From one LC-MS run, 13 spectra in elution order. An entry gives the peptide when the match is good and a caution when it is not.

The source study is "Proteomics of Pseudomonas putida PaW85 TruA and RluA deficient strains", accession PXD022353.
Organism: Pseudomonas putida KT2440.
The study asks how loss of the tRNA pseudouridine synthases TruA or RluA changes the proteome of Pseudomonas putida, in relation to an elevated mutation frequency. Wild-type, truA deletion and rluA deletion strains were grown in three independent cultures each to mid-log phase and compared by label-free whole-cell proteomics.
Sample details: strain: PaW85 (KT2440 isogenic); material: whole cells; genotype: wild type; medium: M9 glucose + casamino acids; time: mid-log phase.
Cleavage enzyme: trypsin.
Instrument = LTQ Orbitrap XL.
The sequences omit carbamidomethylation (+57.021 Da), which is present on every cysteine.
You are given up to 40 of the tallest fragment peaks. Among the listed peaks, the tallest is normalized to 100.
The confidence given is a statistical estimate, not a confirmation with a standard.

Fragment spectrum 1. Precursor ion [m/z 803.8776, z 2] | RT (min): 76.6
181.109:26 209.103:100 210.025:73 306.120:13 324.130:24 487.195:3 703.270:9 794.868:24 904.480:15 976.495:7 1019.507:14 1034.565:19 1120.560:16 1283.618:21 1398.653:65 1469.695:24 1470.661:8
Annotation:
| m/z | ion |
|---|---|
| 904.480 | y8 |
| 1019.507 | y9 |
| 1120.560 | y10 |
| 1283.618 | y11 |
| 1398.653 | y12 |
| 1469.695 | y13 |
| 209.103 | b2 |
| 324.130 | b3 |
| 487.195 | b4 |
| 703.270 | b6 |
| 306.120 | b3-H2O |
| 181.109 | a2 |
| 794.868 | prec-H2O++ |
Likeliest peptide: HADYTDVSLTQNSR
Confidence in the match: 0.90
Theoretical neutral mass: 1605.7383 Da; Matched intensity: 77%; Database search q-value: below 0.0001; Order not shown by the fragments: V7-R14

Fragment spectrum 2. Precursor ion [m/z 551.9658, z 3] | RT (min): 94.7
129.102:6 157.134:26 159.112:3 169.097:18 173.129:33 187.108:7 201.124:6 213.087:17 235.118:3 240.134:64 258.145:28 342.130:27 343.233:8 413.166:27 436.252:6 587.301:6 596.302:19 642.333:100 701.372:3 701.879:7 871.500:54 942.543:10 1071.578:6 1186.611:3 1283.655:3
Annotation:
| m/z | ion |
|---|---|
| 871.500 | y7 |
| 436.252 | y7++ |
| 942.543 | y8 |
| 1071.578 | y9 |
| 1186.611 | y10 |
| 1283.655 | y11 |
| 642.333 | y11++ |
| 187.108 | b2 |
| 258.145 | b3 |
| 129.102 | y1-H2O |
| 169.097 | b2-H2O |
| 240.134 | b3-H2O |
| 159.112 | a2 |
| 213.087 | internal-PD |
| 342.130 | internal-PDE |
| 413.166 | internal-PDEA |
Likeliest peptide: VSAIPDEAPTELQRK
Confidence in the match: 0.99
Theoretical neutral mass: 1652.8733 Da; Matched intensity: 77%; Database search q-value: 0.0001; Order not shown by the fragments: V1-S2, P9-K15

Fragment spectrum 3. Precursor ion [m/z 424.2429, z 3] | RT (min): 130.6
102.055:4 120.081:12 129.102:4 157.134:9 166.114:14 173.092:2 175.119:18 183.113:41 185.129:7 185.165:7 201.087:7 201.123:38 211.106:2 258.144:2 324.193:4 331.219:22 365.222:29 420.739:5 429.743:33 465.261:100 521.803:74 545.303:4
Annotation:
| m/z | ion |
|---|---|
| 175.119 | y1 |
| 331.219 | y2 |
| 166.114 | y2++ |
| 365.222 | y6++ |
| 429.743 | y7++ |
| 465.261 | y8++ |
| 521.803 | y9++ |
| 420.739 | y7-H2O++ |
| 211.106 | b2-H2O |
| 324.193 | b3-H2O |
| 102.055 | a1 |
| 201.123 | a2 |
| 157.134 | internal-LA-CO |
| 173.092 | internal-AE-CO |
| 185.129 | internal-LA |
| 201.087 | internal-AE |
Likeliest peptide: EVLAELGLDRR
Confidence in the match: 0.99
Theoretical neutral mass: 1269.7041 Da; Matched intensity: 84%; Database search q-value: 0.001; Order not shown by the fragments: E1-V2, L6-D9

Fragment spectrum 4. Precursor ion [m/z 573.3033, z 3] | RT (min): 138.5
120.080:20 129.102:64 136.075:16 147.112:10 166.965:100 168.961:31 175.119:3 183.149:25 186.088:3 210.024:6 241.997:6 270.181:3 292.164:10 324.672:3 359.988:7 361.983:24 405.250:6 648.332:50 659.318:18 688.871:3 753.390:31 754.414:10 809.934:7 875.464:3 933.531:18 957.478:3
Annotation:
| m/z | ion |
|---|---|
| 147.112 | y1 |
| 648.332 | y6 |
| 324.672 | y6++ |
| 875.464 | y8 |
| 659.318 | b6 |
| 957.478 | b9 |
| 129.102 | y1-H2O |
| 120.080 | imm(F) |
Likeliest peptide: KAMEQAIANLPAGFEK
Confidence in the match: 0.90
Theoretical neutral mass: 1716.8869 Da; Matched intensity: 36%; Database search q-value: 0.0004; Order not shown by the fragments: K1-A6, I7-A8, P11-E15

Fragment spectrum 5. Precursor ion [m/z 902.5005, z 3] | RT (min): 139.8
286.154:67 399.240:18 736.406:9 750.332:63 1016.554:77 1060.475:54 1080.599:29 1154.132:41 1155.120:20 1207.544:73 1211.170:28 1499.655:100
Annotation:
| m/z | ion |
|---|---|
| 736.406 | y7 |
| 1016.554 | y19++ |
| 1080.599 | y20++ |
| 1154.132 | y21++ |
| 286.154 | b2 |
| 399.240 | b3 |
Likeliest peptide: VWIFKGEVIGGRQEELKPQAPAPR
Confidence in the match: 0.60

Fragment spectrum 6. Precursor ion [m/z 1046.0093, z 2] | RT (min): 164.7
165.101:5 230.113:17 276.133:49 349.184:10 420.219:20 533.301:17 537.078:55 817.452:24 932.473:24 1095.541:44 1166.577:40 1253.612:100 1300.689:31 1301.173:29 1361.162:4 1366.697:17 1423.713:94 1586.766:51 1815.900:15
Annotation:
| m/z | ion |
|---|---|
| 349.184 | y3 |
| 420.219 | y4 |
| 533.301 | y5 |
| 817.452 | y8 |
| 932.473 | y9 |
| 1095.541 | y10 |
| 1166.577 | y11 |
| 1253.612 | y12 |
| 1366.697 | y13 |
| 1423.713 | y14 |
| 1586.766 | y15 |
| 1815.900 | y17 |
| 276.133 | b2 |
| 230.113 | internal-QT |
Likeliest peptide: FQTQYGLSAYDANVLASSR
Confidence in the match: 0.99
Theoretical neutral mass: 2090.0069 Da; Matched intensity: 81%; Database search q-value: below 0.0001; Order not shown by the fragments: F1-Q2, T3-Q4, A12-V14, S17-R19

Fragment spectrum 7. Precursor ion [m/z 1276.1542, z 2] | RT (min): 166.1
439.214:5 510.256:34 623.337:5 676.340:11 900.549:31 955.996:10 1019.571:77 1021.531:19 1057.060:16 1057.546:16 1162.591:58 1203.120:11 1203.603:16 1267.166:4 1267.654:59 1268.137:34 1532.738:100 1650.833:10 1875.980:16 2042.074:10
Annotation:
| m/z | ion |
|---|---|
| 439.214 | y3 |
| 510.256 | y4 |
| 623.337 | y5 |
| 1019.571 | y9 |
| 1875.980 | y17 |
| 1162.591 | y21++ |
| 676.340 | b6 |
| 1532.738 | b14 |
| 2042.074 | b19 |
| 1021.531 | b19++ |
| 1057.060 | b20++ |
| 1203.120 | b22++ |
| 1203.603 | y11-H2O |
| 955.996 | b18-H2O++ |
| 1267.166 | prec-H2O++ |
| 1267.654 | prec-NH3++ |
Likeliest peptide: NLPHVDVRDVQGSDPVSLIAYEK
Confidence in the match: 0.90
Theoretical neutral mass: 2550.3078 Da; Matched intensity: 83%; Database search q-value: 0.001; Order not shown by the fragments: N1-L2, P3-D6, V7-D14, P15-L18, Y21-E22

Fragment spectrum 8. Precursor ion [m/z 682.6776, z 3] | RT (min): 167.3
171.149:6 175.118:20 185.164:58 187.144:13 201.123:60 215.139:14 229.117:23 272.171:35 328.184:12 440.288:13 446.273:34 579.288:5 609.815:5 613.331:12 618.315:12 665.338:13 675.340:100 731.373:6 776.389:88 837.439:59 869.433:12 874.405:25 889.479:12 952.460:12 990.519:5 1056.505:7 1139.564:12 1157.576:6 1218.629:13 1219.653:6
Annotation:
| m/z | ion |
|---|---|
| 175.118 | y1 |
| 446.273 | y4 |
| 618.315 | y6 |
| 675.340 | y7 |
| 776.389 | y8 |
| 889.479 | y9 |
| 990.519 | y10 |
| 1056.505 | b10 |
| 1157.576 | b11 |
| 579.288 | b11++ |
| 1139.564 | b11-H2O |
| 187.144 | internal-LT-CO |
| 215.139 | internal-LT |
Likeliest peptide: GTDMRLPDGLTLTGGDGLTR
Confidence in the match: 0.90
Theoretical neutral mass: 2045.0212 Da; Matched intensity: 47%; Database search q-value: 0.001; Order not shown by the fragments: G1-L10, G15-D16, G17-T19

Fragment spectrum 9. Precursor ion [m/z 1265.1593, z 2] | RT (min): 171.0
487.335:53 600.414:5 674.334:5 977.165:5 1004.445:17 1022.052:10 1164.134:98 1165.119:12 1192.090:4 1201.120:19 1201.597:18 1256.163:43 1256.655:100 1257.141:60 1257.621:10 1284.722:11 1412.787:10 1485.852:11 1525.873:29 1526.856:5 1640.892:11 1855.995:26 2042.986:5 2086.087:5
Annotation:
| m/z | ion |
|---|---|
| 487.335 | y4 |
| 600.414 | y5 |
| 1284.722 | y11 |
| 1412.787 | y12 |
| 1525.873 | y13 |
| 1640.892 | y14 |
| 1855.995 | y16 |
| 2086.087 | y18 |
| 1164.134 | y20++ |
| 674.334 | b6 |
| 1004.445 | b9 |
| 2042.986 | b18 |
| 1192.090 | b21++ |
| 1256.163 | prec-H2O++ |
| 1256.655 | prec-NH3++ |
Likeliest peptide: SDLKTESQDLQQEENALIALRK
Confidence in the match: 0.90
Theoretical neutral mass: 2528.3082 Da; Matched intensity: 74%; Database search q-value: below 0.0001; Order not shown by the fragments: S1-D2, L3-K4, T5-E6, S7-Q8, Q12-L17, A19-R21

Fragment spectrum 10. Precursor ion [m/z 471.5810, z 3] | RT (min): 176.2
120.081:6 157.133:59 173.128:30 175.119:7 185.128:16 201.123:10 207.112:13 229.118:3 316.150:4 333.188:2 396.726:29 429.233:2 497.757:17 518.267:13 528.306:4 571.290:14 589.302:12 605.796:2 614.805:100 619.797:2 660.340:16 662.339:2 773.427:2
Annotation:
| m/z | ion |
|---|---|
| 175.119 | y1 |
| 396.726 | y6++ |
| 497.757 | y8++ |
| 571.290 | y9++ |
| 614.805 | y10++ |
| 185.128 | b2 |
| 662.339 | y5-NH3 |
| 605.796 | y10-H2O++ |
| 157.133 | a2 |
| 229.118 | internal-DL |
| 120.081 | imm(F) |
Likeliest peptide: ALSFSDLFNSRR
Confidence in the match: 0.90
Theoretical neutral mass: 1411.7208 Da; Matched intensity: 70%; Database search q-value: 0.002; Order not shown by the fragments: A1-L2, S5-D6, L7-R11
Likely also present: SLDIVILAAGQGTR, charge 3, m/z 471.94; its peaks: b2 201.123, b3 316.150, y3 333.188, b4 429.233, y5 518.267, b5 528.306, y6 589.302, y7 660.340, y8 773.427

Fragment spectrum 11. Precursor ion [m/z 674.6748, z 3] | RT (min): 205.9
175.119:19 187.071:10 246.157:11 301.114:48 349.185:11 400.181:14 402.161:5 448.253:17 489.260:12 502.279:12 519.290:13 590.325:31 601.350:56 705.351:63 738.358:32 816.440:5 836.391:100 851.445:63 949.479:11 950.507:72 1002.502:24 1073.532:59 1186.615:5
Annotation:
| m/z | ion |
|---|---|
| 175.119 | y1 |
| 349.185 | y3 |
| 448.253 | y4 |
| 519.290 | y5 |
| 590.325 | y6 |
| 705.351 | y7 |
| 836.391 | y8 |
| 949.479 | y9 |
| 502.279 | b4 |
| 601.350 | b5 |
| 816.440 | b7 |
| 1002.502 | b9 |
| 1073.532 | b10 |
| 1186.615 | b11 |
| 402.161 | internal-SQAD |
Likeliest peptide: RMTLVSQADAIMDAAVSSR
Confidence in the match: 0.99
Theoretical neutral mass: 2021.0034 Da; Matched intensity: 62%; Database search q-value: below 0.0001; Order not shown by the fragments: R1-L4, S6-Q7, A8-D9
Likely also present: DANVVIFVMDAR, charge 2, m/z 675.35; its peaks: b2 187.071, y2 246.157, b3 301.114, b4 400.181, y6 738.358, y7 851.445, y8 950.507

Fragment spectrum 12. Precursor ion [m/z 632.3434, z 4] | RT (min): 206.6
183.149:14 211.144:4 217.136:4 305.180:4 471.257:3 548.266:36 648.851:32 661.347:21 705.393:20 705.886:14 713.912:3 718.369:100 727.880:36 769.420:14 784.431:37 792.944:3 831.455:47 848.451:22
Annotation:
| m/z | ion |
|---|---|
| 305.180 | y3 |
| 548.266 | y5 |
| 661.347 | y6 |
| 718.369 | y7 |
| 831.455 | y8 |
| 727.880 | b13++ |
| 784.431 | b14++ |
| 848.451 | b15++ |
| 471.257 | y9-H2O++ |
| 183.149 | internal-PI-CO |
| 211.144 | internal-PI |
Likeliest peptide: GTPILMKDIREEAIQLGLNEASK
Confidence in the match: 0.90
Theoretical neutral mass: 2525.3523 Da; Matched intensity: 78%; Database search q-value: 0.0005; Order not shown by the fragments: G1-A13, N19-E20, A21-K23

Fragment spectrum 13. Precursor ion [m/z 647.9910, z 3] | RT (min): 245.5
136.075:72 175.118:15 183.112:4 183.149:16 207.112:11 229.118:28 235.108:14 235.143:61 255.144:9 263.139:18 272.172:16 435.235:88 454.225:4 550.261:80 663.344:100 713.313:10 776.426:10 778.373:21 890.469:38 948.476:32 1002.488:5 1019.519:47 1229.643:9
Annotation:
| m/z | ion |
|---|---|
| 175.118 | y1 |
| 272.172 | y2 |
| 435.235 | y3 |
| 550.261 | y4 |
| 663.344 | y5 |
| 776.426 | y6 |
| 890.469 | y7 |
| 1019.519 | y8 |
| 1229.643 | y10 |
| 263.139 | b2 |
| 713.313 | b6 |
| 255.144 | y2-NH3 |
| 1002.488 | y8-NH3 |
| 235.143 | a2 |
| 207.112 | internal-SF-CO |
| 229.118 | internal-LD |
| 235.108 | internal-SF |
| 454.225 | internal-PIEN |
| 136.075 | imm(Y) |
Likeliest peptide: VYSFTDPIENLLDYPR
Confidence in the match: 0.99
Theoretical neutral mass: 1940.9520 Da; Matched intensity: 90%; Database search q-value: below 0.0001; Order not shown by the fragments: V1-Y2, S3-D6, P7-I8